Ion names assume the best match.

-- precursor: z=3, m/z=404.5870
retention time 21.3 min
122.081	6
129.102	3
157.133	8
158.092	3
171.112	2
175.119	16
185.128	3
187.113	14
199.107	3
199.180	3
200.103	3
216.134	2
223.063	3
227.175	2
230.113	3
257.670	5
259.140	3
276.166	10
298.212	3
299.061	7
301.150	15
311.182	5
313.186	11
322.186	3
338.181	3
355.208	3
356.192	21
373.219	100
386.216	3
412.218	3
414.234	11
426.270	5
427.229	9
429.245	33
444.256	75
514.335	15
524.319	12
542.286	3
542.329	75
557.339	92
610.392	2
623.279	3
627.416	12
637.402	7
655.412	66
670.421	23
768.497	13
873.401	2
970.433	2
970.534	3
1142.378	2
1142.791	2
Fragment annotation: 175.119 -> y1; 276.166 -> y2; 373.219 -> y3; 187.113 -> y3^2+; 444.256 -> y4; 557.339 -> y5; 670.421 -> y6; 429.245 -> b4; 542.329 -> b5; 655.412 -> b6; 768.497 -> b7; 158.092 -> y1-NH3; 259.140 -> y2-NH3; 355.208 -> y3-H2O; 356.192 -> y3-NH3; 427.229 -> y4-NH3; 412.218 -> b4-NH3; 524.319 -> b5-H2O; 637.402 -> b6-H2O; 514.335 -> a5; 627.416 -> a6; 157.133 -> int AI-CO; 171.112 -> int PT-CO; 185.128 -> int AI; 199.107 -> int PT; 199.180 -> int II-CO; 200.103 -> int QA; 227.175 -> int II; 230.113 -> int TQ; 298.212 -> int AII; 301.150 -> int TQA; 313.186 -> int QAI; 414.234 -> int TQAI; 426.270 -> int QAII
Putative IDs:
1) KTQAIILAPTR, confident, 99%
Elemental formula: C54H98N16O15
Monoisotopic mass: 1210.7398 Da
Cleavages seen: 7 of 10
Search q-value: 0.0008
From protein: Eukaryotic translation initiation factor 4A (SS50377_12722, V6LU48)
Location: 69-79
Taxon: Spironucleus salmonicida
Measured neutral mass: 1210.739 Da
Order taken from the database: K1-A4

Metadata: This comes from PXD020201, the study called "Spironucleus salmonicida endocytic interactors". The sample was prepared from Spironucleus salmonicida. Native anti-HA co-immunoprecipitation from wild-type and HA-CHC transgenic S. salmonicida trophozoites without cross-linking; SDS-PAGE, Instant blue staining, in-gel trypsin digestion; label-free LC-MS/MS on Orbitrap Fusion Lumos; Scaffold spectral-count filtering. Recorded for this sample: extract: native anti-HA co-immunoprecipitation eluate. The digestion used trypsin. Instrument for these spectra: Orbitrap Fusion Lumos.